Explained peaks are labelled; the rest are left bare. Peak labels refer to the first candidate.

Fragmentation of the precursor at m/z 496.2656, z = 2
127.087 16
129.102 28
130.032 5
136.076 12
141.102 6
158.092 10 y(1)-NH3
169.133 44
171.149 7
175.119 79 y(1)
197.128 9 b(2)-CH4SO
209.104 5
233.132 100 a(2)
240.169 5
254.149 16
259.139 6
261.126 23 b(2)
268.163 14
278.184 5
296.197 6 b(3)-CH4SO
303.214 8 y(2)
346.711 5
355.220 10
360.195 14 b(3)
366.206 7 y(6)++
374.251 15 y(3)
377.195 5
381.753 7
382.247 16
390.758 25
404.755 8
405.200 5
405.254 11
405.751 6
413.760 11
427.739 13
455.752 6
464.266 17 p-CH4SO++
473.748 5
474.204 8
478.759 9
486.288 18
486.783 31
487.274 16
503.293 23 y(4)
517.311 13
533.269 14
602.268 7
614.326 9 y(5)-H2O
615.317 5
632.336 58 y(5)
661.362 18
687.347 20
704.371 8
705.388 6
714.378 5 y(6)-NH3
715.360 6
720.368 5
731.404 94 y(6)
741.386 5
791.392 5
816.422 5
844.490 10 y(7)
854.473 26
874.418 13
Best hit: M[Oxidation]IVEEAKR [secure, 99%]
PTMs: oxidation on M1 | Molecular formula: C41H74N12O14S | Matched intensity: 48% | Backbone bonds with an ion: 7 of 7 | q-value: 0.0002 | Source protein: T-complex protein 1 subunit epsilon (PTSG_10217, F2UQN0) | Species: Salpingoeca rosetta | Residues the ladder does not order: none

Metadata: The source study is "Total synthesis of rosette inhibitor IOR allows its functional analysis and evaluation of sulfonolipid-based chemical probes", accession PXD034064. The peptides result from digestion with trypsin.